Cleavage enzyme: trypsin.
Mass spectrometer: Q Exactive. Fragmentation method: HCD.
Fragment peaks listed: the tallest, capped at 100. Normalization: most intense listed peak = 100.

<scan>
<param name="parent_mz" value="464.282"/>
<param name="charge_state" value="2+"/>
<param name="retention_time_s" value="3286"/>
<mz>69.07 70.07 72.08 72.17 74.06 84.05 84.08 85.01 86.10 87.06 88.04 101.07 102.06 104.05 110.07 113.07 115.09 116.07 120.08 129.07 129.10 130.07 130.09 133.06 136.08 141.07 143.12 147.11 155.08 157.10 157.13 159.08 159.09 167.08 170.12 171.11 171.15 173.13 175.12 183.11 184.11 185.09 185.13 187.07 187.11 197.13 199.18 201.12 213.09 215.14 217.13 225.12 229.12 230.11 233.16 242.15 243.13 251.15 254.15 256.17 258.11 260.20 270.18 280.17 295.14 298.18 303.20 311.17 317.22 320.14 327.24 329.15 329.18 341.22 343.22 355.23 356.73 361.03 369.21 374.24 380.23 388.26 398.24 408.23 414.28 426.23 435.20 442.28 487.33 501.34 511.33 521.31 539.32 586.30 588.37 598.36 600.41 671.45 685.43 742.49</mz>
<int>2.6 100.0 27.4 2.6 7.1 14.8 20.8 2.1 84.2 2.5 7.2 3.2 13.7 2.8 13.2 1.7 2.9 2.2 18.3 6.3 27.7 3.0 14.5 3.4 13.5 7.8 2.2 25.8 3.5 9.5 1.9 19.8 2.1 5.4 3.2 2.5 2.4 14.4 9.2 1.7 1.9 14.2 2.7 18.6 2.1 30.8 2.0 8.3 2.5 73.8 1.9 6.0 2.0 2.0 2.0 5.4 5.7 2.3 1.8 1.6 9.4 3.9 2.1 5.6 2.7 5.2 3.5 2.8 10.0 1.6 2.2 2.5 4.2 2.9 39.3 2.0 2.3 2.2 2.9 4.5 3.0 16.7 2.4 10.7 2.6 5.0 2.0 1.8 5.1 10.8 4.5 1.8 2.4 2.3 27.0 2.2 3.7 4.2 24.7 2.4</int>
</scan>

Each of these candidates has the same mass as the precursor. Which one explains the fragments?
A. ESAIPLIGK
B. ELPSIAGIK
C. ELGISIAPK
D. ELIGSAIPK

Answer: B (ELPSIAGIK).

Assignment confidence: 99%
What each peak is: y1 at 147.11 | y2 at 260.20 | y3 at 317.22 | y4 at 388.26 | y5 at 501.34 | y6 at 588.37 | y7 at 685.43 | y7(2+) at 343.22 | b2 at 243.13 | y1-18 at 129.10 | y1-17 at 130.09 | b2-18 at 225.12 | a1 at 102.06 | a2 at 215.14 | int(AG-28) at 101.07 | int(AG) at 129.07 | int(GI-28) at 143.12 | int(PS-28) at 157.10 | int(IA-28) at 157.13 | int(PS-18) at 167.08 | int(GI) at 171.11 | int(SI-28) at 173.13 | int(SI-18) at 183.11 | int(PS) at 185.09 | int(IA) at 185.13 | int(SI) at 201.12 | int(IAG) at 242.15 | int(LPS-18) at 280.17 | int(LPS) at 298.18 | int(SIAG) at 329.18 | int(IAGI) at 355.23 | int(PSIA) at 369.21 | int(PSIAG) at 426.23 | int(PSIAGI) at 539.32 | immonium P at 70.07 | immonium E-18 at 84.05 | immonium K-17 at 84.08 | immonium L/I at 86.10